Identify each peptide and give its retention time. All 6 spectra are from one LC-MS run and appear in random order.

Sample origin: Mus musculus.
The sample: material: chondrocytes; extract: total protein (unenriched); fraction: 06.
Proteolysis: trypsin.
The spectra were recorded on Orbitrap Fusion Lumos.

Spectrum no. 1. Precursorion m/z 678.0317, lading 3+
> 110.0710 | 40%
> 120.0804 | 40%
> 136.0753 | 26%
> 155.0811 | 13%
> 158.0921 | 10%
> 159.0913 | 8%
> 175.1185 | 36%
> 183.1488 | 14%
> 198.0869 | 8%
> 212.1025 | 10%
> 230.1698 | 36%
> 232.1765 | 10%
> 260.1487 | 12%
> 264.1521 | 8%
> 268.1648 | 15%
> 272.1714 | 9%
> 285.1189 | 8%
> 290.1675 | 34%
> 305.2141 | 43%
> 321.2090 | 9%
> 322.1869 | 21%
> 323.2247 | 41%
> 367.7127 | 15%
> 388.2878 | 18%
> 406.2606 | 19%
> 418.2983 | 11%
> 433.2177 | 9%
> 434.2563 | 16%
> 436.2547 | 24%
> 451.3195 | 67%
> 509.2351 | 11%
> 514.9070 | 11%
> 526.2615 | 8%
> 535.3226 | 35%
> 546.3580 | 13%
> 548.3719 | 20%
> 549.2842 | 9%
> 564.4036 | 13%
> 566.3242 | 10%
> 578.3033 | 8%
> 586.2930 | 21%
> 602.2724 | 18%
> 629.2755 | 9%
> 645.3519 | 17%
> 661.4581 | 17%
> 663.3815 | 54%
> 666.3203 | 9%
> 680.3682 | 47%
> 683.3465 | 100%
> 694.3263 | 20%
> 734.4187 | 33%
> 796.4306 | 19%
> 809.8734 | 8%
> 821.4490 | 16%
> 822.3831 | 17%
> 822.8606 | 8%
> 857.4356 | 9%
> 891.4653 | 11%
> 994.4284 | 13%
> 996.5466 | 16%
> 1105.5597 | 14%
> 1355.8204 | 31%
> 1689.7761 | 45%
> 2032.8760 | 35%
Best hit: (+304.21)-MVQASSQSLLPPAQDR
How sure: 0.99
Annotated peaks:
158.0921 → y1-17
175.1185 → y1
305.2141 → whole tag
436.2547 → b1
509.2351 → int(PPAQD)
535.3226 → b2
586.2930 → y5
663.3815 → b3
666.3203 → y6-17
683.3465 → y6
734.4187 → b4
796.4306 → y7
821.4490 → b5
996.5466 → y9
1105.5597 → b8-18
Retention time: 76.7 min

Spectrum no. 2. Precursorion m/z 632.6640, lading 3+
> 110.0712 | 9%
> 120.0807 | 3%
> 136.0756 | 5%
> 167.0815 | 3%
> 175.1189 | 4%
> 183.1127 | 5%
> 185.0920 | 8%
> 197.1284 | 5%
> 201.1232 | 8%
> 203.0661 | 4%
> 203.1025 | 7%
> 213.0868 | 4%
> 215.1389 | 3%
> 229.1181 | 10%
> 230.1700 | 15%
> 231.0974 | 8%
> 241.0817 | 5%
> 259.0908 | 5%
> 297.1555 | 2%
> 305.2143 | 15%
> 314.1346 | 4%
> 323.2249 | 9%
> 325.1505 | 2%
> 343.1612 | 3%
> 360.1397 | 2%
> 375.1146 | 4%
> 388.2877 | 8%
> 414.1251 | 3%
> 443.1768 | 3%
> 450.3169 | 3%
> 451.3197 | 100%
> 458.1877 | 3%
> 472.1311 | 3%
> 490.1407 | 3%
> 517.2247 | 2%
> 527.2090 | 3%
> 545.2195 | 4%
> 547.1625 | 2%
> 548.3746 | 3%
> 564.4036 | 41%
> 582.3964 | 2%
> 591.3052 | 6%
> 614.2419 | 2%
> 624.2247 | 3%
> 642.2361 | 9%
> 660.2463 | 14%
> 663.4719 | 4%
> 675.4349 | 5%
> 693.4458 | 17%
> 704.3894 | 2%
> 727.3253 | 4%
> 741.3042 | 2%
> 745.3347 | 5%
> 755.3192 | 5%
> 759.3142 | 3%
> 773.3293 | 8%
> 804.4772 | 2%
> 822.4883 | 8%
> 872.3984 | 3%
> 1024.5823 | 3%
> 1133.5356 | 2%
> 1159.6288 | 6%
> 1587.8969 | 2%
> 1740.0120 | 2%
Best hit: IDSDGDGLVTTEELK(+304.21)
How sure: 0.95
Annotated peaks:
185.0920 → int(TT-18)
201.1232 → a2
203.0661 → int(DS)
203.1025 → int(TT)
213.0868 → int(TE-18)
229.1181 → b2
231.0974 → int(TE)
241.0817 → int(EE-18)
259.0908 → int(EE)
305.2143 → whole tag
343.1612 → int(GDGL)
360.1397 → int(TEE)
375.1146 → int(DSDG)
451.3197 → y1
564.4036 → y2
642.2361 → b7-18
660.2463 → b7
675.4349 → y3-18
693.4458 → y3
745.3347 → a8
755.3192 → b8-18
773.3293 → b8
804.4772 → y4-18
822.4883 → y4
872.3984 → b9
1024.5823 → y6
Retention time: 75.3 min

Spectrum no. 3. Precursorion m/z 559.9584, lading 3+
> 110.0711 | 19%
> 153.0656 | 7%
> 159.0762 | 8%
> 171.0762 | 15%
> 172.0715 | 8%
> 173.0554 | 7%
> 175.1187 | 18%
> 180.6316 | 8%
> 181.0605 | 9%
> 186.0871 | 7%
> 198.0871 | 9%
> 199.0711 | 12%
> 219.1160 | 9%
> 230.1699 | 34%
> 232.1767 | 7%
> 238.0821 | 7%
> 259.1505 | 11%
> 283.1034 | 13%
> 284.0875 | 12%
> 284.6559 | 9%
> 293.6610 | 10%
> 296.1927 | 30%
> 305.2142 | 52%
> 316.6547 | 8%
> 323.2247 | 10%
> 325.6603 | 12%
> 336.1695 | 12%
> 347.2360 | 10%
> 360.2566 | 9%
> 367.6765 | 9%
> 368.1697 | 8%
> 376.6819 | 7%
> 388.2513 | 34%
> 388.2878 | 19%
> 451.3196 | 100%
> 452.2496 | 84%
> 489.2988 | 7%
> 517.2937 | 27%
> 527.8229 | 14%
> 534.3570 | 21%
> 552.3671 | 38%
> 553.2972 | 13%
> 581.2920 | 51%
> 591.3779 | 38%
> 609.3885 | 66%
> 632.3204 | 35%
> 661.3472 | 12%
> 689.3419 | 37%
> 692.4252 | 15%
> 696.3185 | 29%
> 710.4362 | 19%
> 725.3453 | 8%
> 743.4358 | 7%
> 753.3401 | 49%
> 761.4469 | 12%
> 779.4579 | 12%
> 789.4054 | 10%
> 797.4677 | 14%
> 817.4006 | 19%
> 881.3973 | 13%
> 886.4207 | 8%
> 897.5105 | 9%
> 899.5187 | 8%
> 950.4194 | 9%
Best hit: (+304.21)-M(+15.99)EN(+0.98)GQSTGTK(+304.21)
How sure: 0.99
Annotated peaks:
159.0762 → int(TG)
173.0554 → int(N(+0.98)G)
186.0871 → int(GQ)
296.1927 → y3-18^2
305.2142 → whole tag
451.3196 → y1
452.2496 → b1
517.2937 → b2-64
534.3570 → y2-18
552.3671 → y2
553.2972 → a2
581.2920 → b2
591.3779 → y3-18
609.3885 → y3
632.3204 → b3-64
689.3419 → b4-64
692.4252 → y4-18
696.3185 → b3
710.4362 → y4
725.3453 → a4
753.3401 → b4
779.4579 → y5-18
797.4677 → y5
817.4006 → b5-64
881.3973 → b5
950.4194 → b6-18
Retention time: 31.6 min

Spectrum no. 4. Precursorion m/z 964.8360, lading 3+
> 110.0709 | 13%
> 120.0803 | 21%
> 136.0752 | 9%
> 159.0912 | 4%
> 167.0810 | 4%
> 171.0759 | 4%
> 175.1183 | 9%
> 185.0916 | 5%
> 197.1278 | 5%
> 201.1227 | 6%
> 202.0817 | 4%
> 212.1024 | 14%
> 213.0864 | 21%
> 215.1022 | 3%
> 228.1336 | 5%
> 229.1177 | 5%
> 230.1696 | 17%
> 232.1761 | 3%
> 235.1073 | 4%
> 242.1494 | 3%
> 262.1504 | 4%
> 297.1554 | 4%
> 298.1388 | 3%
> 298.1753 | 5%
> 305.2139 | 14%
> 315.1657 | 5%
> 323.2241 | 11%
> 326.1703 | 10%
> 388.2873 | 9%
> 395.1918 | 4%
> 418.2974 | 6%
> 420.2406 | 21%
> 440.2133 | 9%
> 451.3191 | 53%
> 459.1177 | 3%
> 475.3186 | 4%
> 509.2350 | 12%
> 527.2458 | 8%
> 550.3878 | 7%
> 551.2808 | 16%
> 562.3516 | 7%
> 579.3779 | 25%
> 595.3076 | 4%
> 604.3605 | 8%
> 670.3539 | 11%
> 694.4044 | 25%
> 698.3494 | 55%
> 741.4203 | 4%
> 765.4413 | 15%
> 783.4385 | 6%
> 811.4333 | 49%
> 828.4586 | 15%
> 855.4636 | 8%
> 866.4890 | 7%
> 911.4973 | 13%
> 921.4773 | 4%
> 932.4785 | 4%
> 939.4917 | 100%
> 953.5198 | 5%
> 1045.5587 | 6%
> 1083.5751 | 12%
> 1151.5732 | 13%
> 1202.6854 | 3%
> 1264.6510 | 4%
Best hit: (+304.21)-DMFLQPDLNSLVDFSTAN(+0.98)QK(+304.21)
How sure: 0.99
Annotated peaks:
120.0803 → immonium F
185.0916 → int(PD-28)
201.1227 → int(SL)
202.0817 → int(NS)
213.0864 → int(PD)
215.1022 → int(VD)
228.1336 → int(LN)
229.1177 → int(DL)
235.1073 → int(FS)
242.1494 → int(LQ)
297.1554 → int(LNS-18)
305.2139 → whole tag
315.1657 → int(LNS)
326.1703 → int(PDL)
420.2406 → b1
440.2133 → int(PDLN)
451.3191 → y1
527.2458 → int(PDLNS)
551.2808 → b2
562.3516 → y2-17
579.3779 → y2
670.3539 → a3
694.4044 → y3
698.3494 → b3
765.4413 → y4
783.4385 → a4
811.4333 → b4
866.4890 → y5
911.4973 → a5
921.4773 → b5-18
939.4917 → b5
953.5198 → y6
1151.5732 → b7
1264.6510 → b8
Retention time: 121.5 min

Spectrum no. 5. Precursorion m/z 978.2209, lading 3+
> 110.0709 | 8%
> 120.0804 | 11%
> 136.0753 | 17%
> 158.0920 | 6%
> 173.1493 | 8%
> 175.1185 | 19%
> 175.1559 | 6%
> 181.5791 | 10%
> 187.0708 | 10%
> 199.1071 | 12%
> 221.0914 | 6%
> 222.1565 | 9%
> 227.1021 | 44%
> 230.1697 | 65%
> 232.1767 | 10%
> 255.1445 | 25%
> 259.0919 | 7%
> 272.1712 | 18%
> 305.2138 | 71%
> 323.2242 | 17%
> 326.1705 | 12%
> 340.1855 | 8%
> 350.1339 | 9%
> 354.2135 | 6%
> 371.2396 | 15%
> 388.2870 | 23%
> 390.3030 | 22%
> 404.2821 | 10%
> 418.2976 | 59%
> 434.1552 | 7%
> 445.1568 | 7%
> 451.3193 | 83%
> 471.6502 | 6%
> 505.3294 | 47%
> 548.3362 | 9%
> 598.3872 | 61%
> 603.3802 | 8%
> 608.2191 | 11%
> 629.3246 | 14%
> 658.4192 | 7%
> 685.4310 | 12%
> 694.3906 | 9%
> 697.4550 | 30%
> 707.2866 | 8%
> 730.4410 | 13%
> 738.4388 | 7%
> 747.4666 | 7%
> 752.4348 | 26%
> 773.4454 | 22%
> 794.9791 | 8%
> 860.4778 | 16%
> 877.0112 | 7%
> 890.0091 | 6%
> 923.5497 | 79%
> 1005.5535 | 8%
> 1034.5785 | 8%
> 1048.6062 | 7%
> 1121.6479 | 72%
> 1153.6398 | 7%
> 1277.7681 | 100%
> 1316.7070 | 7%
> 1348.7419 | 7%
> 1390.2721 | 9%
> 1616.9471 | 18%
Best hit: (+304.21)-LSPQK(+304.21)DPEIYTEPEVFK(+304.21)
How sure: 0.99
Annotated peaks:
120.0804 → immonium F
136.0753 → immonium Y
199.1071 → int(PE-28)
227.1021 → int(PE)
305.2138 → whole tag
326.1705 → int(PEV)
340.1855 → int(PEI)
390.3030 → a1
418.2976 → b1
451.3193 → y1
505.3294 → b2
548.3362 → int(K(+304.21)D)
598.3872 → y2
658.4192 → int(PQK(+304.21))
697.4550 → y3
730.4410 → b4
752.4348 → b8^2
773.4454 → int(PQK(+304.21)D)
923.5497 → y5
1005.5535 → b12^2
1034.5785 → y6-18
1153.6398 → y7
1277.7681 → b6
1316.7070 → y8
1616.9471 → b9
Retention time: 92.6 min

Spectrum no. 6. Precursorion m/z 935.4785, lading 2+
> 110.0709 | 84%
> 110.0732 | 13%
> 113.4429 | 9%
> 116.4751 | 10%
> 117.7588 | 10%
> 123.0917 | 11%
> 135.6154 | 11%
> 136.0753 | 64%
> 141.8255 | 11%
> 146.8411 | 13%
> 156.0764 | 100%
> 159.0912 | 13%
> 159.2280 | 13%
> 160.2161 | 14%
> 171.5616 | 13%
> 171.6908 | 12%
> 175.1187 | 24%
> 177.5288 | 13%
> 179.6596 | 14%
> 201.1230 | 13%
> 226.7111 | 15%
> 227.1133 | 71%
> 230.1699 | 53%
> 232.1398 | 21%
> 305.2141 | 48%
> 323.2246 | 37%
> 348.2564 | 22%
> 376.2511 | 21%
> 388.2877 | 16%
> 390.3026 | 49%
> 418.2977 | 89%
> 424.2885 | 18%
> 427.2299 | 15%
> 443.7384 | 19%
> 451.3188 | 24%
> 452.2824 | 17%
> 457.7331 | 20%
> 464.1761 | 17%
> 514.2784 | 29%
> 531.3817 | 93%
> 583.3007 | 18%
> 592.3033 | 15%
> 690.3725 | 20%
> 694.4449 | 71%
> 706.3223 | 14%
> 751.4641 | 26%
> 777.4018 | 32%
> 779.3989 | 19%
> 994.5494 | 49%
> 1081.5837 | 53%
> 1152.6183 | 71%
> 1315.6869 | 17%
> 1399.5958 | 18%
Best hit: (+304.21)-LIYGQDSAYQSIAH
How sure: 0.90
Annotated peaks:
110.0709 → immonium H
136.0753 → immonium Y
156.0764 → y1
201.1230 → int(SI)
227.1133 → y2
305.2141 → whole tag
390.3026 → a1
418.2977 → b1
427.2299 → y4
464.1761 → int(YGQD)
531.3817 → b2
694.4449 → b3
751.4641 → b4
994.5494 → b6
1081.5837 → b7
1152.6183 → b8
1315.6869 → b9
Retention time: 81.8 min